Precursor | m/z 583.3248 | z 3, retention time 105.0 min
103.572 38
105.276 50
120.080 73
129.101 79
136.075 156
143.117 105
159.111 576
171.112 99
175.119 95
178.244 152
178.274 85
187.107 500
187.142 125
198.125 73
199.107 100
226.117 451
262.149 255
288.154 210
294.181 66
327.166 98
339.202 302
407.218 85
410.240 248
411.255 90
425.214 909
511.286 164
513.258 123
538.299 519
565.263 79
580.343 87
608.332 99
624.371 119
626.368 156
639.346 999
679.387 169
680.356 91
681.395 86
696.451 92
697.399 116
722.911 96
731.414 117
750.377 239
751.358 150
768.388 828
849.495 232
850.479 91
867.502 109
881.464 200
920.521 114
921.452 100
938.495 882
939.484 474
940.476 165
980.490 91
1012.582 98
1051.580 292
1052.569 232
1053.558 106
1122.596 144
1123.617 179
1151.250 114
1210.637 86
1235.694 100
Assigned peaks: 175.12 y1 +R, 262.15 y2 +S, 425.21 y3 +Y, 538.30 y4 +L, 639.35 y5 +T, 768.39 y6 +E, 881.46 y7 +L, 938.50 y8 +G, 1051.58 y9 +L, 1122.60 y10 +A, 1235.69 y11 +L, 187.11 b2 +SV, 288.15 b3 +T, 513.26 b5 +PQ, 697.40 b7 +LA, 867.50 b9 +LG, 750.38 y6-H2O, 751.36 y6-NH3, 921.45 y8-NH3, 608.33 b6-H2O, 679.39 b7-H2O, 680.36 b7-NH3, 849.50 b9-H2O, 850.48 b9-NH3, 159.11 a2, 143.12 int(LG-CO), 171.11 int(LG), 198.13 int(PQ-CO), 199.11 int(TP), 226.12 int(PQ), 327.17 int(TPQ), 339.20 int(PQL), 410.24 int(PQLA), 580.34 int(PQLALG), 136.08 imm Y
Candidate: SVTPQLALGLETLYSR
Reliability: 99%
Molecular formula: C78H130N20O25
Precursor error: +0.6 ppm
Cleavages seen: 13 of 15

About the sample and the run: Conditions of this sample: organism: Saccharomyces cerevisiae. The protease here was trypsin. Fragmented using HCD.